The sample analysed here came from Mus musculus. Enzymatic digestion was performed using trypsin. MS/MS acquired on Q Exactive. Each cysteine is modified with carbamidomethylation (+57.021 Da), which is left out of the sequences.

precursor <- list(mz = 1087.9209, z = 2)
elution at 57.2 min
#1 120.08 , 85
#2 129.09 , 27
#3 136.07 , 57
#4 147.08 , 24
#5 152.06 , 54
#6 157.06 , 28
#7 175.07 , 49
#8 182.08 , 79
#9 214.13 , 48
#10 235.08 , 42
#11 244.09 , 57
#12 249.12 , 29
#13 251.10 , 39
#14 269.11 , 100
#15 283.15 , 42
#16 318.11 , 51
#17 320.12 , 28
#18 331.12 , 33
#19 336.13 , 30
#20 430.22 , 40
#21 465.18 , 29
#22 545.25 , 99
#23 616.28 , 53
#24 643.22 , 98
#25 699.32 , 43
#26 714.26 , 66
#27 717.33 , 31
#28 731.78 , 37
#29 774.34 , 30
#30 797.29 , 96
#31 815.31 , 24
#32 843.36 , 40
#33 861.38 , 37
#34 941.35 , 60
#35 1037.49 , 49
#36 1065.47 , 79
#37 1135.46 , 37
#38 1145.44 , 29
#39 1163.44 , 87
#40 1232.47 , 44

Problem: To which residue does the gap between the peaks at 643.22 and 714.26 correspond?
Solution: A gap of 71.04 fits alanine (A), residue mass 71.04.

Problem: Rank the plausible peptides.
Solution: RGS(ph)FDATGSGFSM(ox)TFSSSSY (secure, 99%)

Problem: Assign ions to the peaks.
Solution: 182.08 y1, 269.11 y2, 214.13 b2, 643.22 b5, 714.26 b6, 1163.44 b11, 251.10 y2-H2O, 283.15 b3-H3PO4, 430.22 b4-H3PO4, 545.25 b5-H3PO4, 616.28 b6-H3PO4, 717.33 b7-H3PO4, 797.29 b7-H2O, 774.34 b8-H3PO4, 861.38 b9-H3PO4, 941.35 b9-H2O, 1065.47 b11-H3PO4, 1145.44 b11-H2O, 1232.47 b12-H2O, 147.08 SS-CO internal, 157.06 SS-H2O internal, 175.07 SS internal, 120.08 immonium F